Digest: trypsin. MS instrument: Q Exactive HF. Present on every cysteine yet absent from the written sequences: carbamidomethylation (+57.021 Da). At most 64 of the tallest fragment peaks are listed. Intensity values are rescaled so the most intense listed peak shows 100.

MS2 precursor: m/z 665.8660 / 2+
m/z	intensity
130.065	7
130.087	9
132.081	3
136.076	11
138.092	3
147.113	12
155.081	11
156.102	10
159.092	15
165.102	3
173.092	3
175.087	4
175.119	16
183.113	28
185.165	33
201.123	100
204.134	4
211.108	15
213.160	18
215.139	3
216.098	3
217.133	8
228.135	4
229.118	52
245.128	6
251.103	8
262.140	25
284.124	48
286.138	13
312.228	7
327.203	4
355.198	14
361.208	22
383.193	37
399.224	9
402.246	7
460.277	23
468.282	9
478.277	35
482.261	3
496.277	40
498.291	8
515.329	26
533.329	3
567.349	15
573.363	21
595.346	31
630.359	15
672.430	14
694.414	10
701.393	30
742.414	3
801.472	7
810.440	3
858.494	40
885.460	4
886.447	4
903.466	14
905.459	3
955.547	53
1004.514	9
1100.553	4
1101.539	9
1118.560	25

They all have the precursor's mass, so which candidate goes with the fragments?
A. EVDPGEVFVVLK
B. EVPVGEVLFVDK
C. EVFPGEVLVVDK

C, namely EVFPGEVLVVDK. In terms of matched b and y ions, the counts are 2 for A, 5 for B and 11 for C.

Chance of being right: 99%
Assignments:
130.09	y1-NH3
147.11	y1
155.08	int(PG)
185.17	int(VL-CO)
201.12	a2
211.11	b2-H2O
213.16	int(VL)
217.13	int(FP-CO)
229.12	b2
245.13	int(FP)
262.14	y2
284.12	int(PGE)
286.14	int(GEV)
312.23	int(VLV)
361.21	y3
383.19	int(PGEV)
399.22	int(GEVL)
460.28	y4
478.28	y9++
496.28	int(PGEVL)
573.36	y5
595.35	int(PGEVLV)
672.43	y6
801.47	y7
858.49	y8
955.55	y9